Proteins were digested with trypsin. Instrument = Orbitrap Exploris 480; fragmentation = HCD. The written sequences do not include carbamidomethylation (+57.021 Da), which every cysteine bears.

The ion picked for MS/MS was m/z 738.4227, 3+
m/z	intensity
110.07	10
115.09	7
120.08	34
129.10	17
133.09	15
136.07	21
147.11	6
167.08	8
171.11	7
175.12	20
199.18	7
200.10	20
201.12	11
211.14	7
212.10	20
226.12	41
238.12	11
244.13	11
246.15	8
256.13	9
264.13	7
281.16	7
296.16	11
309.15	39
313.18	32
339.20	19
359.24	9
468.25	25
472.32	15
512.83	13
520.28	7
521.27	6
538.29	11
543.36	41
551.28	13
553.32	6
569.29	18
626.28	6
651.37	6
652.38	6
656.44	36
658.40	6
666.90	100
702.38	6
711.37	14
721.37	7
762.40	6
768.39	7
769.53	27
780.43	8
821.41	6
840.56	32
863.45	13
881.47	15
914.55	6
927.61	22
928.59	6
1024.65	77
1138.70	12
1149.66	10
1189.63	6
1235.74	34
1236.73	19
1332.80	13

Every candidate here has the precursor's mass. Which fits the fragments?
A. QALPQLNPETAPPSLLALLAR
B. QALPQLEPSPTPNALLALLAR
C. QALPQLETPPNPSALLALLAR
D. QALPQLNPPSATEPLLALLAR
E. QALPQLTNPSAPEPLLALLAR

QALPQLETPPNPSALLALLAR, listed as C. Matched fragment ions of the b and y series: 11 for A, 13 for B, 22 for C, 11 for D and 11 for E.

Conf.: 99%
Explained peaks:
m/z 175.12: y(1)
m/z 246.15: y(2)
m/z 359.24: y(3)
m/z 472.32: y(4)
m/z 543.36: y(5)
m/z 656.44: y(6)
m/z 769.53: y(7)
m/z 840.56: y(8)
m/z 927.61: y(9)
m/z 1024.65: y(10)
m/z 512.83: y(10)(2+)
m/z 1138.70: y(11)
m/z 1235.74: y(12)
m/z 1332.80: y(13)
m/z 666.90: y(13)(2+)
m/z 200.10: b(2)
m/z 313.18: b(3)
m/z 538.29: b(5)
m/z 651.37: b(6)
m/z 780.43: b(7)
m/z 881.47: b(8)
m/z 1189.63: b(11)
m/z 658.40: y(13)-NH3(2+)
m/z 296.16: b(3)-NH3
m/z 520.28: b(5)-H2O
m/z 521.27: b(5)-NH3
m/z 863.45: b(8)-H2O
m/z 211.14: internal LP
m/z 212.10: internal PN
m/z 226.12: internal PQ
m/z 238.12: internal PSA-H2O
m/z 256.13: internal PSA
m/z 309.15: internal PPN
m/z 339.20: internal LPQ
m/z 468.25: internal PQLE
m/z 569.29: internal PQLET